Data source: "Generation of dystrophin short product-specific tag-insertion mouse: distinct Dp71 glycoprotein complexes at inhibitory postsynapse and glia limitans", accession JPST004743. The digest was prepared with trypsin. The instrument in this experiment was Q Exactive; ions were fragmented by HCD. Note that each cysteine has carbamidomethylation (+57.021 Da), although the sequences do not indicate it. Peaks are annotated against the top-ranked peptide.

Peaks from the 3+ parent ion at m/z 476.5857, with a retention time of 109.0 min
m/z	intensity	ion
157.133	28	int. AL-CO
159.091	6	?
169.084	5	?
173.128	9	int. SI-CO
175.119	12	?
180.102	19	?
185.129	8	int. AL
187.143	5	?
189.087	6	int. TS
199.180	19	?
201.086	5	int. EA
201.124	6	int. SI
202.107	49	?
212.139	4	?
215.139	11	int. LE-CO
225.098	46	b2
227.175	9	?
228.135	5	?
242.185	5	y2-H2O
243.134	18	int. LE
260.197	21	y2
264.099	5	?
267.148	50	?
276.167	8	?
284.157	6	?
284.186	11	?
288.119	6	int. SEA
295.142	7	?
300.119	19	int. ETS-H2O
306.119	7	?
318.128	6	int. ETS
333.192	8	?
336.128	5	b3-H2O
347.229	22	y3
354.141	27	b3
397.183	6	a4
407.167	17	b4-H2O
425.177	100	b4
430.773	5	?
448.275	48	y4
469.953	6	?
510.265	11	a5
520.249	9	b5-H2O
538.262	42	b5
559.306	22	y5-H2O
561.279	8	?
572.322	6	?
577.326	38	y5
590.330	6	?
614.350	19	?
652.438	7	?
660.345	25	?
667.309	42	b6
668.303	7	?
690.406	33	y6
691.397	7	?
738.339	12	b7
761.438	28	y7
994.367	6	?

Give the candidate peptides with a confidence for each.
HSEALEALETSIK
Estimated probability: 99%

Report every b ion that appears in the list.
b2, b3, b4, b5, b6 and b7.

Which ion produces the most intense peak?
m/z 425.177 is b4: the first 4 residues (HSEA), charge 1+.

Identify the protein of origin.
FERM, ARHGEF and pleckstrin domain-containing protein 1 (Farp1, F8VPU2), residues 647 to 659.